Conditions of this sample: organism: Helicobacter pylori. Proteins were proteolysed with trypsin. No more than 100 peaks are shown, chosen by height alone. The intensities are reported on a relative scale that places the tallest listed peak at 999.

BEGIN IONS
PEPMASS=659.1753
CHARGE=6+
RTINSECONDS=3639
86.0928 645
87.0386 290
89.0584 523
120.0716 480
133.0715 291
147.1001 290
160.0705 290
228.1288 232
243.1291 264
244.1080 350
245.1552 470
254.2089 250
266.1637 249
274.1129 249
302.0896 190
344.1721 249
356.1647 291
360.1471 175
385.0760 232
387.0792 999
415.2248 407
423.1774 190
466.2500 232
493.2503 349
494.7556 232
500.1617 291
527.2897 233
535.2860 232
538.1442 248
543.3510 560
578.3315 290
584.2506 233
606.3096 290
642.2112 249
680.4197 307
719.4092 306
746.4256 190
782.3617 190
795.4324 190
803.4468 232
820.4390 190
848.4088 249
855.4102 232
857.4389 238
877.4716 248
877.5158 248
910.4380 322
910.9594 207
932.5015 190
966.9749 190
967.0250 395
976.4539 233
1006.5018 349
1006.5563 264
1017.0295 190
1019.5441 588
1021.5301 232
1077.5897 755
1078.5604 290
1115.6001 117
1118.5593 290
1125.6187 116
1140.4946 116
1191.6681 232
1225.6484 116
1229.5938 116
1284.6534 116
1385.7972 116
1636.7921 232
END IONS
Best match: (cam)-GLGHAILTGEALIGNEPFAVILADDLC(cam)ISHDHPSVLK 25% / GLGH(cam)AILTGEALIGNEPFAVILADDLC(cam)ISHDHPSVLK 10%
Explained peaks (best match):
| m/z | ion |
|---|---|
| 493.2503 | b5 |
| 494.7556 | b10-18(2+) |
| 543.3510 | y5 |
| 680.4197 | y6 |
| 719.4092 | b7 |
| 795.4324 | y7 |
| 877.4716 | b9 |
| 910.4380 | y16(2+) |
| 932.5015 | y8 |
| 1019.5441 | y9 |
| 1077.5897 | b11 |
| 1115.6001 | y31(3+) |